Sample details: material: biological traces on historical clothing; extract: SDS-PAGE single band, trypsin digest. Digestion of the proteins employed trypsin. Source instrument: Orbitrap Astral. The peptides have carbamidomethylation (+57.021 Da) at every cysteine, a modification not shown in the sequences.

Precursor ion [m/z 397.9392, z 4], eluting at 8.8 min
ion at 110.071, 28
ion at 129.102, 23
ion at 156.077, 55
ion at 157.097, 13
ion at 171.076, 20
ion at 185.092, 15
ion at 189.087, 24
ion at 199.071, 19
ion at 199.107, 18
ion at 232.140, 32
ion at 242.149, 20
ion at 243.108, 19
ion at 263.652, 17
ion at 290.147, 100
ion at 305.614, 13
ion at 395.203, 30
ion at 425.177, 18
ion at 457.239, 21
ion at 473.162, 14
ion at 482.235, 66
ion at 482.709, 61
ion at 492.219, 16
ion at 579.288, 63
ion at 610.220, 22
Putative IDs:
* IQAGSPAPEKHDDSH (confident, 99%)
Molecular formula: C66H101N21O25
Calculated mass: 1587.7277 Da
Share of listed intensity explained: 41%
Bond coverage: 7 of 14
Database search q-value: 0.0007
Neutral mass: 1587.728 Da
Residues whose order the peaks leave open: I1-Q2, A3-S5, P6-A7, P8-K10
Peaks accounted for: [(482.709, "y8++"), (156.077, "y1"), (395.203, "int. EKH"), (110.071, "immonium H"), (610.220, "y5"), (457.239, "b5"), (242.149, "b2"), (243.108, "y2"), (425.177, "y7-H2O++"), (473.162, "y4"), (305.614, "y5++")]